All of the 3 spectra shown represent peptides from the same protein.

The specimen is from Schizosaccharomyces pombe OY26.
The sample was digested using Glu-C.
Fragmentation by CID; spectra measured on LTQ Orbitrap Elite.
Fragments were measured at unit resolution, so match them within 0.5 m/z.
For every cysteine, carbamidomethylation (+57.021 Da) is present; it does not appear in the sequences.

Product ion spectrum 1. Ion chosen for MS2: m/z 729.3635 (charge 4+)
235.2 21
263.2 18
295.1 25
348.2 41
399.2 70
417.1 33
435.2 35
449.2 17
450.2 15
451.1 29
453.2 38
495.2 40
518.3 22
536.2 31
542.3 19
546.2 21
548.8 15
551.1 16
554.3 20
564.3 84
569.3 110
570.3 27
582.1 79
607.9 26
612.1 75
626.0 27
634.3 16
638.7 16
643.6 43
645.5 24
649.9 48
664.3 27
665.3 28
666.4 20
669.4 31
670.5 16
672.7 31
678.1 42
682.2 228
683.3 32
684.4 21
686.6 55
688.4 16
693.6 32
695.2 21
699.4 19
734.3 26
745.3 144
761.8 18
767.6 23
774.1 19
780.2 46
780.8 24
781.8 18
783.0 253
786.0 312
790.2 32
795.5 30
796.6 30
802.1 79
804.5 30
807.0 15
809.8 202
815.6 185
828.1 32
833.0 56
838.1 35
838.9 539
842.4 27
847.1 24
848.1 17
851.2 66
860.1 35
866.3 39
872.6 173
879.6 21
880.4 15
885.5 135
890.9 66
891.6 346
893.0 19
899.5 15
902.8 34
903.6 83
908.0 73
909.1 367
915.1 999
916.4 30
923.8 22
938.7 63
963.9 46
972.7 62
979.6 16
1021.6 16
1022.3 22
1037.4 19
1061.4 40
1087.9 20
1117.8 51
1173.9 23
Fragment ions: 399.2 = y3; 569.3 = y5; 682.2 = y6; 795.5 = y7; 815.6 = y14^2+; 908.0 = y16^2+; 786.0 = y21^3+; 809.8 = y22^3+; 891.6 = y25^3+; 915.1 = y26^3+; 745.3 = b9; 783.0 = b23^3+; 495.2 = y4-NH3; 570.3 = y5 M+1; 683.3 = y6 M+1
Peptide call: TAAGTSAGQKVQNAYEDGKNQLLGIHNE
Match probability: 0.99

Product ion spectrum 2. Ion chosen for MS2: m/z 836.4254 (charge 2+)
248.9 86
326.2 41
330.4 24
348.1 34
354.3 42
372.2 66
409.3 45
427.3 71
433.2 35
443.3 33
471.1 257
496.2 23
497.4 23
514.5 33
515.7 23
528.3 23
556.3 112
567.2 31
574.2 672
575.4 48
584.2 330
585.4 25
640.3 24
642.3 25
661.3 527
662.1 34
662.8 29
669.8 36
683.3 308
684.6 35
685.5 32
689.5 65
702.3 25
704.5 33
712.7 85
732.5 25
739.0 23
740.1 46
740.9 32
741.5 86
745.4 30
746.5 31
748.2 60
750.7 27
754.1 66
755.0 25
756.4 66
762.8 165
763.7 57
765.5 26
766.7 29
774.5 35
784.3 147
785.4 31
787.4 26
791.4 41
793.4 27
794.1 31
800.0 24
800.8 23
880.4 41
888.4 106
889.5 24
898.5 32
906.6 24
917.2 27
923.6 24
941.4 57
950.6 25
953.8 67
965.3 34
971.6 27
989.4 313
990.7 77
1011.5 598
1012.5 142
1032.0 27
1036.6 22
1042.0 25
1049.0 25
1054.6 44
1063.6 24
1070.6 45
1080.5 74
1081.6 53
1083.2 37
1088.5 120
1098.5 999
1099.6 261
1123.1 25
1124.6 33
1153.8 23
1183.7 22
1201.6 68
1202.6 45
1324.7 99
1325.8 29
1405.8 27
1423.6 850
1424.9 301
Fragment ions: 248.9 = y2; 348.1 = y3; 574.2 = y5; 661.3 = y6; 888.4 = y8; 989.4 = y9; 1088.5 = y10; 1201.6 = y11; 372.2 = b3; 471.1 = b4; 584.2 = b5; 683.3 = b6; 784.3 = b7; 898.5 = b8; 1011.5 = b9; 1098.5 = b10; 1324.7 = b12; 1423.6 = b13; 567.2 = b5-NH3; 880.4 = b8-H2O; 1080.5 = b10-H2O; 556.3 = a5; 575.4 = y5 M+1; 585.4 = b5 M+1; 662.1 = y6 M+1; 785.4 = b7 M+1; 889.5 = y8 M+1; 1012.5 = b9 M+1; 1081.6 = b10-H2O M+1; 1099.6 = b10 M+1; 1202.6 = y11 M+1; 1325.8 = b12 M+1
Peptide call: (+42.01)-SNQVIVTNISPEVTE
Match probability: 0.99

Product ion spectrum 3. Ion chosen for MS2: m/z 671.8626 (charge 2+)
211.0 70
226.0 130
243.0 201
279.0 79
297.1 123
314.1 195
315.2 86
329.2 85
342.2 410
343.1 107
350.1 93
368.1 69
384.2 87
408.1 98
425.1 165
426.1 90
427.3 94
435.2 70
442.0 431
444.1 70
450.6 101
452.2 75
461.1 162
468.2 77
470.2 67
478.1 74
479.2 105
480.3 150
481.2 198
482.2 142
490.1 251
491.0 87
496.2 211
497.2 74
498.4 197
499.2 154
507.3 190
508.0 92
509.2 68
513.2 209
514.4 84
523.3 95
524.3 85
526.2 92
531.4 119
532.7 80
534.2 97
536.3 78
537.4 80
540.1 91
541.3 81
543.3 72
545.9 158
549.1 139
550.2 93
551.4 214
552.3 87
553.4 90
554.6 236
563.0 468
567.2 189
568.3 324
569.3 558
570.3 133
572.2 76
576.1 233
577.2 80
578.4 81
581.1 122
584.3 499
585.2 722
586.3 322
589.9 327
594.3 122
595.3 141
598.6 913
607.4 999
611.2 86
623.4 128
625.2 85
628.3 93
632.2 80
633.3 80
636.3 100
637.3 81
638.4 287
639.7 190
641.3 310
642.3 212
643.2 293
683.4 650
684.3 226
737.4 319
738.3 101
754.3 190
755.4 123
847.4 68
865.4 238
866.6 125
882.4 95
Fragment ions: 461.1 = y4; 384.2 = b3; 568.3 = b5; 683.4 = b6; 754.3 = b7; 882.4 = b8; 442.0 = b8^2+; 563.0 = b10^2+; 598.6 = b11^2+; 444.1 = y4-NH3; 572.2 = y5-NH3; 211.0 = b2-NH3; 551.4 = b5-NH3; 480.3 = b4-NH3 or y9^2+; 552.3 = b5-NH3 M+1; 684.3 = b6 M+1
Peptide call: ARRLADAKNQAE
Match probability: 0.99

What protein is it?
Protein vip1 (vip1, P87216).

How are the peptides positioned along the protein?
SNQVIVTNISPEVTE (2-16), TAAGTSAGQKVQNAYEDGKNQLLGIHNE (189-216), ARRLADAKNQAE (217-228).

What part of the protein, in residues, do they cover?
Residues covered: 55; residues in the protein: 257; coverage: 21%.